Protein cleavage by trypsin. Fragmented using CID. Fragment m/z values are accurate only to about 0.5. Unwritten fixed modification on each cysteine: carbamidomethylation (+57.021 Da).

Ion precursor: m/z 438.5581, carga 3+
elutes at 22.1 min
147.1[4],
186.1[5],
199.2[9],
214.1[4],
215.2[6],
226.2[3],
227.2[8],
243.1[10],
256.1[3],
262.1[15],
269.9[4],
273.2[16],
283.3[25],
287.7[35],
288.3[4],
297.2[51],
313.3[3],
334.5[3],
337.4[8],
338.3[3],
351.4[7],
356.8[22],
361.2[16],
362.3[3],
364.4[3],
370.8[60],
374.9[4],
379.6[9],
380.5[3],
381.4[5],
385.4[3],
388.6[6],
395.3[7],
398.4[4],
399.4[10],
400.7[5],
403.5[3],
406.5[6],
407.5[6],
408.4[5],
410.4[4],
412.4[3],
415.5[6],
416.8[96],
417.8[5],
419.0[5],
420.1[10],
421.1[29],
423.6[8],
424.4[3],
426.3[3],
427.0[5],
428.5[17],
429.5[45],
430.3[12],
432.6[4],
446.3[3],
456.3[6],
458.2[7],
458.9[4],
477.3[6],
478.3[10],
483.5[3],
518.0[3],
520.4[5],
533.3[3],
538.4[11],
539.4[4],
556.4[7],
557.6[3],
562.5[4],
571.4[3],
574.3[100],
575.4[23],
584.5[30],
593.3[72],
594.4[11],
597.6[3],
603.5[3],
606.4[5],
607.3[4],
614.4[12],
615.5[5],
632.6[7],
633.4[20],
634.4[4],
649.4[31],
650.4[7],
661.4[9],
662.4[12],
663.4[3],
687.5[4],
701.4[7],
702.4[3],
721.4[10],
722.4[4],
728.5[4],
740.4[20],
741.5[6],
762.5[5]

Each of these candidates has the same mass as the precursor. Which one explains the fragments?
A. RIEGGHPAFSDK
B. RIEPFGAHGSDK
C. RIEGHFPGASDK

Candidate C, RIEGHFPGASDK.

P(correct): 0.99
Peaks accounted for:
mz,ion
574.3,y(6)+
593.3,b(5)+
370.8,b(6)++
297.2,b(5)++
429.5,y(8)++
287.7,y(6)++
584.5,b(11)++
575.4,y(6)+ iso1
740.4,b(6)+
361.2,y(7)++
262.1,y(2)+
594.4,b(5)+ iso1
420.1,y(4)+
721.4,y(7)+
399.4,b(3)+
477.3,y(5)+
741.5,b(6)+ iso1
456.3,b(4)+
147.1,y(1)+